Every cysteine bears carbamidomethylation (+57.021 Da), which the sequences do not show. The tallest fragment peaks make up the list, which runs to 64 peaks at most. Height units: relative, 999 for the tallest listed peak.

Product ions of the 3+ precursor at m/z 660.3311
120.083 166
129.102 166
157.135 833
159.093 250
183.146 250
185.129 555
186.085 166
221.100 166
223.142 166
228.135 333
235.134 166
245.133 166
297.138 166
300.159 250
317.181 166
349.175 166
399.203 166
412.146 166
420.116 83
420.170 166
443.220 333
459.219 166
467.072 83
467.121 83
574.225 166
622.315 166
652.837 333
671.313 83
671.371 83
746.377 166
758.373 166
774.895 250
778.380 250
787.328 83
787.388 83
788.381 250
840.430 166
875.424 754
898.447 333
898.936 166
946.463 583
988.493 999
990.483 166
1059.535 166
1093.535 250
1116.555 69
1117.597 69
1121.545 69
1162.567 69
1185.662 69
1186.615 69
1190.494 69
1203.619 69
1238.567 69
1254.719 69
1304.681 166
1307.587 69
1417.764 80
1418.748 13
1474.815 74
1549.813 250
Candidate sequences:
  ALDMMLTSKPITSEEGQK 0.90
Modifications: none | Calculated mass: 1977.9751 Da | Share of listed intensity explained: 36% | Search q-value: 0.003 | Organism: Cicer arietinum | Precursor neutral mass: 1977.971 Da | Stretches of unproven order: A1-L2, S8-K9, P10-K18
Annotated peaks: y1-H2O 129.102 | a2 157.135 | b2 185.129 | b3 300.159 | TSK internal 317.181 | y4-H2O 443.220 | y12^2 652.837 | y14^2 774.895 | y15^2 840.430 | y9 988.493 | y11-NH3 1186.615 | y11 1203.619 | y12 1304.681 | y13 1417.764

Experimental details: The sample was prepared from Cicer arietinum. The proteins underwent trypsin digestion. The instrument was TripleTOF 6600.